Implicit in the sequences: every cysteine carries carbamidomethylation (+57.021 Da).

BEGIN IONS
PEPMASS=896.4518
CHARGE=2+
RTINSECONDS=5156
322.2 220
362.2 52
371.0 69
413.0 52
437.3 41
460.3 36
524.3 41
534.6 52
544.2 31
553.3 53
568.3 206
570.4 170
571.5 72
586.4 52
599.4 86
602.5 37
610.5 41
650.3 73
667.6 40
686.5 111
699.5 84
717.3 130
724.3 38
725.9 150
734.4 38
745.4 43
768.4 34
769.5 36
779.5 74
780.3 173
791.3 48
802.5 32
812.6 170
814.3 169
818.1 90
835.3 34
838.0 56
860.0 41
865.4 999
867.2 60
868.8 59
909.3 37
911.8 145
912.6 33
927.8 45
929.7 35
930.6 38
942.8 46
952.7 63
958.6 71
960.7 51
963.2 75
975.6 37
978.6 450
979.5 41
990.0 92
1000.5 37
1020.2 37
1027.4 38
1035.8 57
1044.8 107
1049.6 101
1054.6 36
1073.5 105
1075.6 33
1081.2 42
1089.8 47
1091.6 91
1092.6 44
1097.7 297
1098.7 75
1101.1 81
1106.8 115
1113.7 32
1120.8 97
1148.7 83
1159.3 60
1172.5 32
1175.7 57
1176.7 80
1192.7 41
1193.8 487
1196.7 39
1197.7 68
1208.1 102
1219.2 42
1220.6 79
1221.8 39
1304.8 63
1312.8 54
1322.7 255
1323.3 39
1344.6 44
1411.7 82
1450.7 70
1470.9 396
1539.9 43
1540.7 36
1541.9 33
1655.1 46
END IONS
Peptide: [+27.9949]-EALKESQLPTVMDFR (prob. 85%)
Formula: C78H126N20O26S
Calculated monoisotopic mass: 1790.8873 Da
Mass error: +1.0 ppm
Intensity explained: 49%
Bond coverage: 12 of 14
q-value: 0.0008
Protein match: Apolipoprotein B-100 (APOB, P04114)
Organism: Homo sapiens
Order not shown by the fragments: A2-L3, F14-R15
Peaks accounted for: 865.4 y7; 1193.8 y10; 978.6 y8; 1470.9 b13; 1097.7 a10; 1322.7 y11; 322.2 y2; 568.3 y4; 814.3 b7; 725.9 y12++; 1106.8 y9; 686.5 b6; 818.1 y14++; 599.4 b5; 1176.7 y10-NH3; 650.3 y5-NH3; 1450.7 y12; 1304.8 y11-H2O; 1175.7 y10-H2O; 979.5 y8 iso1; 437.3 y3; 667.6 y5; 768.4 y6

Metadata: Origin (species): Homo sapiens. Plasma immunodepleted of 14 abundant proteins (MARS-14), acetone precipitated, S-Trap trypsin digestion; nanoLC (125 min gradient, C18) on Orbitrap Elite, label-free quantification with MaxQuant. Sample conditions: material: blood plasma, immunodepleted of 14 abundant proteins. The digestion used trypsin. Instrument used: LTQ Orbitrap Elite. Fragmentation used: CID. Fragment masses are of low resolution, good to about 0.5 m/z.